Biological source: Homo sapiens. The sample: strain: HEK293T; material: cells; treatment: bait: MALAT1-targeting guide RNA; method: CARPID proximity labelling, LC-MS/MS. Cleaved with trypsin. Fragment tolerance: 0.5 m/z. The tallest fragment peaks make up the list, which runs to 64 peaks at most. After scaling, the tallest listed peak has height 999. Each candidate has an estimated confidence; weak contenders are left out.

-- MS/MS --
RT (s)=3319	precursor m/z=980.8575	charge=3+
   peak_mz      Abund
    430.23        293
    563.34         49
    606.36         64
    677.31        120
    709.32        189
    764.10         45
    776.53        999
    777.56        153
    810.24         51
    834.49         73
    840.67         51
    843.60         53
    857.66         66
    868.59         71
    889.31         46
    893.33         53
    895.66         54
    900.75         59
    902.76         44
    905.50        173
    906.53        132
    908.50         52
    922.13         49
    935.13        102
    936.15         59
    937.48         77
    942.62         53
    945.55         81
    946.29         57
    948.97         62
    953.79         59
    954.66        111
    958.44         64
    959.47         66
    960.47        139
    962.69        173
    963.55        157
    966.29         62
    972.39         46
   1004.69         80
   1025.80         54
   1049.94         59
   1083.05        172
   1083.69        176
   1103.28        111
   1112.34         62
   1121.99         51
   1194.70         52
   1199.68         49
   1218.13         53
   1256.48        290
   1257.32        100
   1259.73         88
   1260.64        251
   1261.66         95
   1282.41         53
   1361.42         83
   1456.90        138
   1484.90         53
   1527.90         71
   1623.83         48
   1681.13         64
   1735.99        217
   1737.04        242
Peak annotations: 430.23 is y4, 906.53 is y8, 1260.64 is y12, 1456.90 is y14 +PV, 1527.90 is y15 +A, 677.31 is b8, 776.53 is b9 +V, 1484.90 is b17, 1199.68 is b26++, 1256.48 is b27++ +I, 1361.42 is b29++ +PI, 942.62 is a11, 777.56 is b9 iso1, 1261.66 is y12 iso1
Peptide: VAPAPAAVVPPTGPGMAPVPTGVFTDIPISN (prob. 90%)
PTMs: none; Theoretical neutral mass: 2939.5467 Da; Intensity explained: 40%; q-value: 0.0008; From protein: Dihydrolipoyllysine-residue acetyltransferase component of pyruvate dehydrogenase complex, mitochondrial (DLAT, P10515); Residues: 397-427